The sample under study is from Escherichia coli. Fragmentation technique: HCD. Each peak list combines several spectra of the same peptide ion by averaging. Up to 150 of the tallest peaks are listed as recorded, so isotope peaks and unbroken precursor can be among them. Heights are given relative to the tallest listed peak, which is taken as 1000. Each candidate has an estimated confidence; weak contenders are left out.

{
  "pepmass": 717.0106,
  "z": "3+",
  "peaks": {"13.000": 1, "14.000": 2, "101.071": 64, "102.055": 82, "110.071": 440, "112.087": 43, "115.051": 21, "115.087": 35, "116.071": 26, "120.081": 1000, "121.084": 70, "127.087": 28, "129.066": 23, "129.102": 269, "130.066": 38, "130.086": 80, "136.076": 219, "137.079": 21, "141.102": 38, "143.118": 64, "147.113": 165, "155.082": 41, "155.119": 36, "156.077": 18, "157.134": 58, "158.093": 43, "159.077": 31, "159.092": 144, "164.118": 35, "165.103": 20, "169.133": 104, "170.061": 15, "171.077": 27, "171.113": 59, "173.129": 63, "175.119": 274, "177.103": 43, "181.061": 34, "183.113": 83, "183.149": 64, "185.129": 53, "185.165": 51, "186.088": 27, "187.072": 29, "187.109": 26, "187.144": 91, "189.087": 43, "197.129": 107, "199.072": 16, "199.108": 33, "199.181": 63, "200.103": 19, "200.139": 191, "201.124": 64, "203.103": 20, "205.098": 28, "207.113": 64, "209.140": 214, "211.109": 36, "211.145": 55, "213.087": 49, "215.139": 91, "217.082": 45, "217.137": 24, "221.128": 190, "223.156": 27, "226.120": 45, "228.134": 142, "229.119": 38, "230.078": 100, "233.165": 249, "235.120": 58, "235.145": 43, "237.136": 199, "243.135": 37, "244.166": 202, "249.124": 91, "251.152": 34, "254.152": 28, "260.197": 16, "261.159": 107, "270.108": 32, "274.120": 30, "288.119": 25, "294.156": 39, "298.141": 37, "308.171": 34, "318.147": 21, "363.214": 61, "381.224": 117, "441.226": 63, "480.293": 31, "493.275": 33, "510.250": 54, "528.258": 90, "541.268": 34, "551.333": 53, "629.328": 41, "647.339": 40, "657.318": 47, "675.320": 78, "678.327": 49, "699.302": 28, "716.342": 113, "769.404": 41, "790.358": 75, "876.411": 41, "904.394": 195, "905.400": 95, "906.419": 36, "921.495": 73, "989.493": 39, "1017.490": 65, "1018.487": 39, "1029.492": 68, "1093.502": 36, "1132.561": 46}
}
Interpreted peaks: 147.113 = y1; 244.166 = y2; 381.224 = y3; 480.293 = y4; 551.333 = y5; 769.404 = y7; 1132.561 = y10; 237.136 = b2; 294.156 = b3; 441.226 = b4; 528.258 = b5; 675.320 = b6; 790.358 = b7; 904.394 = b8; 1017.490 = b9; 129.102 = y1-H2O; 130.086 = y1-NH3; 363.214 = y3-H2O; 510.250 = b5-H2O; 657.318 = b6-H2O; 209.140 = a2; 647.339 = a6; 876.411 = a8; 989.493 = a9; 270.108 = int SEA-H2O; 288.119 = int SEA; 308.171 = int AVH; 318.147 = int M(+15.99)AV; 102.055 = imm. E; 110.071 = imm. H; 120.081 = imm. F; 121.084 = imm. F M+1; 905.400 = b8 M+1; 1018.487 = b9 M+1
Assignment: HVGFSFN(+0.98)NLFSEAM(+15.99)AVHPK
Probability correct: 80%
Alternatives: HVGFSFNN(+0.98)LFSEAM(+15.99)AVHPK (20%)
The fragments leave the site open.
Protein match: Cation/acetate symporter ActP (actP, P32705)